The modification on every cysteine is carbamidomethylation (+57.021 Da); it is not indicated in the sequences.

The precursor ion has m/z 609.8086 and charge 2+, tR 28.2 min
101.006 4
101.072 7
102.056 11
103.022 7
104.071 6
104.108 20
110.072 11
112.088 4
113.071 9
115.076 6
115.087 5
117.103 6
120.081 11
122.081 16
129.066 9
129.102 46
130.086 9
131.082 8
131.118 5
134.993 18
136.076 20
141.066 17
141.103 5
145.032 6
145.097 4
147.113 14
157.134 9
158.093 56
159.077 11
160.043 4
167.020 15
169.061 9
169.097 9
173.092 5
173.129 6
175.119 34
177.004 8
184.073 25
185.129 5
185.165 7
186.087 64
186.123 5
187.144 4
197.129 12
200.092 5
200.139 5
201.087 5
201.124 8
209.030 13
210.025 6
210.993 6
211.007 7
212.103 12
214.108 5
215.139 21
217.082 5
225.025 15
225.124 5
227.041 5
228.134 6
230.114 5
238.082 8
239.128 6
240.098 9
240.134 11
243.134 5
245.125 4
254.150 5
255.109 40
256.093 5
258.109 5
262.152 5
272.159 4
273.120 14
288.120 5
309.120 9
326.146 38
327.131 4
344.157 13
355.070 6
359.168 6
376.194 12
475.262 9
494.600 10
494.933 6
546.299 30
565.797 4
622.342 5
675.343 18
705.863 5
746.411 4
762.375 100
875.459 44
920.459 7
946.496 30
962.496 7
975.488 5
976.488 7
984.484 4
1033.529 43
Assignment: NASAISEAVNSR 99%
Mods: none; Mass error: +2.1 ppm; Intensity explained: 56%; Backbone bonds with an ion: 10 of 11; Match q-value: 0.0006; Measured neutral mass: 1217.603 Da; Order not fixed by the main ion series: N1-A2
Annotated peaks: 762.375 -> y7 | 186.087 -> b2 | 158.093 -> a2 | 875.459 -> y8 | 1033.529 -> y10 | 255.109 -> b3-H2O | 326.146 -> b4-H2O | 175.119 -> y1 | 546.299 -> y5 | 946.496 -> y9 | 675.343 -> y6 | 141.066 -> internal AS-H2O | 273.120 -> b3 | 344.157 -> b4 | 212.103 -> internal ASA-H2O | 376.194 -> y3 | 159.077 -> internal AS | 102.056 -> immonium E | 169.061 -> b2-NH3 | 157.134 -> internal AI-CO | 475.262 -> y4 | 201.124 -> internal IS | 131.082 -> internal AS-CO | 173.129 -> internal IS-CO | 359.168 -> y3-NH3 | 217.082 -> internal SE | 173.092 -> internal EA-CO | 230.114 -> internal ASA | 288.120 -> internal SEA | 185.129 -> internal AI | 254.150 -> internal SAI-H2O | 262.152 -> y2 | 201.087 -> internal EA | 256.093 -> b3-NH3 | 272.159 -> internal SAI | 327.131 -> b4-NH3 | 112.088 -> immonium R-NH3 | 245.125 -> a3

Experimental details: Sample species: Macrostomum lignano. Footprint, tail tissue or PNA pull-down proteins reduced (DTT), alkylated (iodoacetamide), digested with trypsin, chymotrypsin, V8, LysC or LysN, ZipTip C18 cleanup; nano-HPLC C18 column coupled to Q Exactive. Recorded for this sample: strain: DV1. Proteins were cut into peptides with trypsin. Fragmentation: HCD; instrument: Q Exactive.